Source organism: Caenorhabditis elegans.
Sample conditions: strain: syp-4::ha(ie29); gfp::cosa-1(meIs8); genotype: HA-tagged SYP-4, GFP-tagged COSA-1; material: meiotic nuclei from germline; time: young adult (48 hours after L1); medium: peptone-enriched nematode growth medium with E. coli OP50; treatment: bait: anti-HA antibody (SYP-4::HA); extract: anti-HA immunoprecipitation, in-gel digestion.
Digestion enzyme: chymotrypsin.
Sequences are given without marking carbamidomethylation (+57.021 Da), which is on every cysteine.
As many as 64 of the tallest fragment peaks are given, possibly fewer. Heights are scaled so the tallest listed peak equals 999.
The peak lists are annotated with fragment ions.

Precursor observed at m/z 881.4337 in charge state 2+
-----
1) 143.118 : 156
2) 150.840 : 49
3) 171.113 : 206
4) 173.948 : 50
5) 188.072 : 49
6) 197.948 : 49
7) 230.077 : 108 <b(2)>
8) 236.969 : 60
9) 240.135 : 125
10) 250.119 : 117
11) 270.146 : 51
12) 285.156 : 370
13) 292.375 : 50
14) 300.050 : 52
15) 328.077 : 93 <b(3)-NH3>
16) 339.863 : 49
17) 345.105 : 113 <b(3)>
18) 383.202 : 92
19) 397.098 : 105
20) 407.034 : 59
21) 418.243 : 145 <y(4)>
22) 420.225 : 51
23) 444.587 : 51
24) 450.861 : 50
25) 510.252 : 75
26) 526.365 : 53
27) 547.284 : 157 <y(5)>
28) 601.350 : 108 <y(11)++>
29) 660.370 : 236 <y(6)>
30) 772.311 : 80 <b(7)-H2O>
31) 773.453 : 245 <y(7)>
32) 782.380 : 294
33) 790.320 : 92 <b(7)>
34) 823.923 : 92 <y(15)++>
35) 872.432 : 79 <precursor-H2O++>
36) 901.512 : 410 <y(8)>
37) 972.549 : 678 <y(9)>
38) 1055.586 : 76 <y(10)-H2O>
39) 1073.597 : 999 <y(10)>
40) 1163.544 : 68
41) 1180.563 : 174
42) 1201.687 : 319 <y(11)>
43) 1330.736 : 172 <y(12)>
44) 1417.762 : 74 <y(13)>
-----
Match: DNDSEKTAQIIEAART, almost certain, 99%
PTMs: none | Theoretical neutral mass: 1760.8541 Da | Explained intensity: 63% | Species: Caenorhabditis elegans | Neutral mass: 1760.853 Da | Cleavage: one end was not made by the enzyme